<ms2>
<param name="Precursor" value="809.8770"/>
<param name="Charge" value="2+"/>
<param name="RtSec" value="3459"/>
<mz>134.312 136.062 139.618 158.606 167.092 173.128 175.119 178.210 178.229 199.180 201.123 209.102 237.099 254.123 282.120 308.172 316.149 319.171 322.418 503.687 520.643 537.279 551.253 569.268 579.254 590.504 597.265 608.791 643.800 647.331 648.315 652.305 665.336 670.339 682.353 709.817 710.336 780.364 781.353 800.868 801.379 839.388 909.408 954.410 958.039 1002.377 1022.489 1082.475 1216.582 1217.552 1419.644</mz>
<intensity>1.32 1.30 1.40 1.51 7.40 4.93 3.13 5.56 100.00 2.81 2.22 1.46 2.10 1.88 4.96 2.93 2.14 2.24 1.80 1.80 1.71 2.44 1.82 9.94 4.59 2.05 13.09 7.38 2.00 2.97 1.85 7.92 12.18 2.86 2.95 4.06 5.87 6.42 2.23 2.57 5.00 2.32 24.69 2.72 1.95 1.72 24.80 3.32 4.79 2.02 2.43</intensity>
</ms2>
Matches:
1. SLDSH(cam)IEDQFASGR	90%
Chemical formula: C67H103N21O26 | Theoretical neutral mass: 1617.7383 Da | Matched intensity: 53% | Backbone bonds with an ion: 10 of 13 | Order not shown by the fragments: S1-L2, F10-A11, S12-G13
Peak annotations:
mz,ion
175.119,y1
319.171,y3
537.279,y5
665.336,y6
780.364,y7
909.408,y8
1022.489,y9
1216.582,y10
608.791,y10²⁺
652.305,y11²⁺
709.817,y12²⁺
201.123,b2
316.149,b3
597.265,b5
710.336,b6
839.388,b7
954.410,b8
1082.475,b9
647.331,y6-H2O
648.315,y6-NH3
643.800,y11-NH3²⁺
579.254,b5-H2O
173.128,a2
569.268,a5
682.353,a6
800.868,parent-H2O²⁺
254.123,internal-SH(cam)-CO
282.120,internal-SH(cam)
308.172,internal-H(cam)I

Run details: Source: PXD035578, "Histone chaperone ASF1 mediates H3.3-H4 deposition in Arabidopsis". Taxon: Arabidopsis thaliana. Sample conditions: strain: Col-0; method: IP-MS, 140 min gradient, Orbitrap. The digestion used trypsin. Tandem mass spectra were obtained by HCD.